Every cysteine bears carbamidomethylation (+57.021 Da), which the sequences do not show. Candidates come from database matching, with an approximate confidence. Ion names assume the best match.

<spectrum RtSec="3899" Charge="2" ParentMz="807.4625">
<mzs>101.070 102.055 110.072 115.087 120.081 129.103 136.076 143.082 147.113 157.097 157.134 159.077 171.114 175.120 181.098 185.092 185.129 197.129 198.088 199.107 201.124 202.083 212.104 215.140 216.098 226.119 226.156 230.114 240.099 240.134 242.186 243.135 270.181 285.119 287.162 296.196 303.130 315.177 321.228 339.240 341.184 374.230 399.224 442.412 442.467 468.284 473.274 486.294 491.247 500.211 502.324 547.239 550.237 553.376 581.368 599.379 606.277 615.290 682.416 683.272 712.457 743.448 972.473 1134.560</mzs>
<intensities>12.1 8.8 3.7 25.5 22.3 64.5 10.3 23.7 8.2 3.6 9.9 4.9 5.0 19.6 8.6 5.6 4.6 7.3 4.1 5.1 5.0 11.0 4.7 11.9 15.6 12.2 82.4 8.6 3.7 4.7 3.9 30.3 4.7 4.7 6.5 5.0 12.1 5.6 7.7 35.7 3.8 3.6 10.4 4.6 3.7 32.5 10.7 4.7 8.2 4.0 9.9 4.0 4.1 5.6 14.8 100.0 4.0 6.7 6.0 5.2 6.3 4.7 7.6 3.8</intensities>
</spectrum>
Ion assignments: 374.230 y3+ +LEI | 502.324 y4+ +K | 599.379 y5+ +P | 712.457 y6+ +L | 143.082 b2+ +AA | 230.114 b3+ +S | 243.135 y2-H2O+ | 581.368 y5-H2O+ | 212.104 b3-H2O+ | 115.087 a2+ | 285.119 int(SNT-H2O) | 303.130 int(SNT) | 339.240 int(LPK) | 468.284 int(PKLE) | 102.055 immonium E
Likeliest peptide: AASNTGSLVTLPKLEI
Confidence in the match: 90%
Elemental formula: C71H124N18O24
Error: +4.2 ppm
Explained intensity: 40%
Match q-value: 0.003
From protein: Translational regulator CsrA (csrA, A0A0B7GY67)
Protein positions: 57-72
Neutral mass: 1612.910 Da

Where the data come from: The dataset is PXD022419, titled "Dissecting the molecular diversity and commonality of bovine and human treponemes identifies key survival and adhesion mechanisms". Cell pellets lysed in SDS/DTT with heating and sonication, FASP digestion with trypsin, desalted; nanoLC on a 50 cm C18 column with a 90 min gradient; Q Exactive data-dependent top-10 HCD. Sample conditions: material: cell pellet. Proteins were subjected to digestion with trypsin. Acquisition instrument: Q Exactive.